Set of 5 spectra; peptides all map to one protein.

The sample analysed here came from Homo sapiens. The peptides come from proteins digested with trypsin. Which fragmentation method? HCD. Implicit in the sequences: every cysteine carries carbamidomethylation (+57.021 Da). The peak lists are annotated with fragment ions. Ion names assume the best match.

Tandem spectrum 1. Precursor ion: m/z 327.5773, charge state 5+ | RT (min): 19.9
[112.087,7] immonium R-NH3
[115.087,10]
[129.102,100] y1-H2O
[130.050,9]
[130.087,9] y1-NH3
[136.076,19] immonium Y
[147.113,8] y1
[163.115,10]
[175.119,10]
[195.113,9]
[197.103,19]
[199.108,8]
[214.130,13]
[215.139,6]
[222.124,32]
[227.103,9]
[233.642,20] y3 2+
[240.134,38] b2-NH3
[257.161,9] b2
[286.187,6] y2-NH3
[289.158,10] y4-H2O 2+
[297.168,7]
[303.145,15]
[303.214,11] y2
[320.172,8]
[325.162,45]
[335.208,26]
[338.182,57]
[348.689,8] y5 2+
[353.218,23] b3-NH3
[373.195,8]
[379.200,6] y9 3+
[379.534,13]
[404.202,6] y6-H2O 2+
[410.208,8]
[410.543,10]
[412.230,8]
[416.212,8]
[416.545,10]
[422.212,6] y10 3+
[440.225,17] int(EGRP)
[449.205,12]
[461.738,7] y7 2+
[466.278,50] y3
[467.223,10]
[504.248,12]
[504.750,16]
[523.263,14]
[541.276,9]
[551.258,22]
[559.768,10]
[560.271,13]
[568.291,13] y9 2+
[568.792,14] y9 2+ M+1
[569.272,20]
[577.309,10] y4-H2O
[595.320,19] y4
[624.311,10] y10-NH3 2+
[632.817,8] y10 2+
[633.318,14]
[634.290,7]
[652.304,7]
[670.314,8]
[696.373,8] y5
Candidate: QKLEGRPETEYRK
Posterior probability: 0.99
Other candidates: none

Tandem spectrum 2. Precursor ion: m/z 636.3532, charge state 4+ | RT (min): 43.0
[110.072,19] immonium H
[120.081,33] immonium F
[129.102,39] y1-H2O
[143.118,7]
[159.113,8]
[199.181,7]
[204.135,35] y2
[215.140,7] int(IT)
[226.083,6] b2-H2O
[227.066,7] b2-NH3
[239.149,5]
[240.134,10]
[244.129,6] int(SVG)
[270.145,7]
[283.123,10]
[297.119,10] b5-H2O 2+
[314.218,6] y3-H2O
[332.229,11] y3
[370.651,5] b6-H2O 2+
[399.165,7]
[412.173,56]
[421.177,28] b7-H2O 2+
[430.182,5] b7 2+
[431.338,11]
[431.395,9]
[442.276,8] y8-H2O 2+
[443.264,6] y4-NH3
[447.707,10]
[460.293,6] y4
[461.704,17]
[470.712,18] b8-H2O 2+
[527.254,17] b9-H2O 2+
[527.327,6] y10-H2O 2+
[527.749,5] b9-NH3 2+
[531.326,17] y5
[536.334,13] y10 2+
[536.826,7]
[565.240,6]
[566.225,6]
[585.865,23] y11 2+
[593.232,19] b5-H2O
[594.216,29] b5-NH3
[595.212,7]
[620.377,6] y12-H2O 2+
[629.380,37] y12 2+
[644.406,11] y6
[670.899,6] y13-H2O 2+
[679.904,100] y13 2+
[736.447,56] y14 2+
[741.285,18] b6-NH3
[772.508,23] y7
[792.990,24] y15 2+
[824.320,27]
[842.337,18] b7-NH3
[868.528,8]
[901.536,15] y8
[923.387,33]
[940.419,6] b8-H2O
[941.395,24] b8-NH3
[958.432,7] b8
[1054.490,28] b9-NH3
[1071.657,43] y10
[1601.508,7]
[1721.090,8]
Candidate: QDETHFTVIITSVGLEKLAQKGK
Posterior probability: 0.99
Other candidates: none

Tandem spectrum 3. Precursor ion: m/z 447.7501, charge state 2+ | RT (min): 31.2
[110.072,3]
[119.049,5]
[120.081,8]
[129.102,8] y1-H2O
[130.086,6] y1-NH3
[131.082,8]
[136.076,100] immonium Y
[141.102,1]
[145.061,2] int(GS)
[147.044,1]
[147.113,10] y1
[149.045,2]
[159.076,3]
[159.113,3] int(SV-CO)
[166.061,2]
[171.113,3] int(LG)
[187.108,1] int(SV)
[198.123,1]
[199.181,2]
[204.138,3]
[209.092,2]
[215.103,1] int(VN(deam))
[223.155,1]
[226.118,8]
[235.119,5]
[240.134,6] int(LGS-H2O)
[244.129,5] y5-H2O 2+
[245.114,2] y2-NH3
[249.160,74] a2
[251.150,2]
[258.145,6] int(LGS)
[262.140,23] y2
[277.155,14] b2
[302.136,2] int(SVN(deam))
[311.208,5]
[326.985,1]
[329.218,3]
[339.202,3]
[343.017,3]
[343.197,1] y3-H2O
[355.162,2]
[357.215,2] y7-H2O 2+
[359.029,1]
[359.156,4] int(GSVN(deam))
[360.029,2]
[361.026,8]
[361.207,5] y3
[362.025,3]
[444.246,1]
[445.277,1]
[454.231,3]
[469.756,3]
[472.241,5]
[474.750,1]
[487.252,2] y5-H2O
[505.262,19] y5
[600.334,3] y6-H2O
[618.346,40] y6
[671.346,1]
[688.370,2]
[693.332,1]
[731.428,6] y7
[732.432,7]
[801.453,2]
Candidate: YLLGSVN(deam)K
Posterior probability: 0.99
Other candidates: none

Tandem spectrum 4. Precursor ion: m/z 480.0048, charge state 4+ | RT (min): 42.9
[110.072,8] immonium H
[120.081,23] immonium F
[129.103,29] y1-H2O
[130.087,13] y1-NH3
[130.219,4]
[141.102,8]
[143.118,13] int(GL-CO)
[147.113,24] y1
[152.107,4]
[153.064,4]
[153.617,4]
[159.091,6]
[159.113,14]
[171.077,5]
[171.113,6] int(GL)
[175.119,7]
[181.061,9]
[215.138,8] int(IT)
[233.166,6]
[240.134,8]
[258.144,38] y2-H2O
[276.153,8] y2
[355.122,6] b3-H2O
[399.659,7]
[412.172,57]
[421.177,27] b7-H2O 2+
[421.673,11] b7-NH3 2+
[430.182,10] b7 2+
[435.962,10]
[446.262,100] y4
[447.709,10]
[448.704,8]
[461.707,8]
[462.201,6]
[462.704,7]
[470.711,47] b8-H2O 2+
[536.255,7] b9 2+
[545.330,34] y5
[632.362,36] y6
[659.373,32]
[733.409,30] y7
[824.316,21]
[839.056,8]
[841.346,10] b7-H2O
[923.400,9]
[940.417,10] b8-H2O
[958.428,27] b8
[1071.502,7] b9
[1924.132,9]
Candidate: QDETHFTVIITSVGLEK
Posterior probability: 0.99
Other candidates: none

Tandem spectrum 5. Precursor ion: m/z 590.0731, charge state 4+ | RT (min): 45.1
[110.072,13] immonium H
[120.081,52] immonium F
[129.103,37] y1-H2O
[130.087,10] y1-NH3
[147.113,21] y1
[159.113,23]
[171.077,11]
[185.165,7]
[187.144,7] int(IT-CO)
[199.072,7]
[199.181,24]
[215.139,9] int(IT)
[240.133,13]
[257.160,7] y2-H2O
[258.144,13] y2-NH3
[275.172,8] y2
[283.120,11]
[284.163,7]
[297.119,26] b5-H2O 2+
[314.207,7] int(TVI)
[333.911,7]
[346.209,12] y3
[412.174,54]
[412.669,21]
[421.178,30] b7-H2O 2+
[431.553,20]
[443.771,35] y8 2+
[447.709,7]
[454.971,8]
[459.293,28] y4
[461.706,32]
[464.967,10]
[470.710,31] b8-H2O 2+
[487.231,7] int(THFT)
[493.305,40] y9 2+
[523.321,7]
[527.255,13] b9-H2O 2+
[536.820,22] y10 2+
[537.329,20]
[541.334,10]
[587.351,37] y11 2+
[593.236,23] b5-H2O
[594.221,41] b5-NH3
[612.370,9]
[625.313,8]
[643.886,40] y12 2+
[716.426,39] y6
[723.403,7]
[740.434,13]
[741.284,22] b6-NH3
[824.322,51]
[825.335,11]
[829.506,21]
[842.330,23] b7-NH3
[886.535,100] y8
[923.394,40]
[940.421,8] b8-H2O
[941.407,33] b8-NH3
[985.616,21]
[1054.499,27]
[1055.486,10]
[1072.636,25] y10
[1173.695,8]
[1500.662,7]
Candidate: QDETHFTVIITSVGLEKLAQK
Posterior probability: 0.99
Other candidates: none

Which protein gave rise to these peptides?
HEPACAM family member 2 (HEPACAM2, A8MVW5).

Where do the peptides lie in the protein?
YLLGSVNK (79-86), QDETHFTVIITSVGLEK (325-341), QDETHFTVIITSVGLEKLAQK (325-345), QDETHFTVIITSVGLEKLAQKGK (325-347), QKLEGRPETEYRK (383-395).

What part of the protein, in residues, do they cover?
44 of its 462 residues (10%).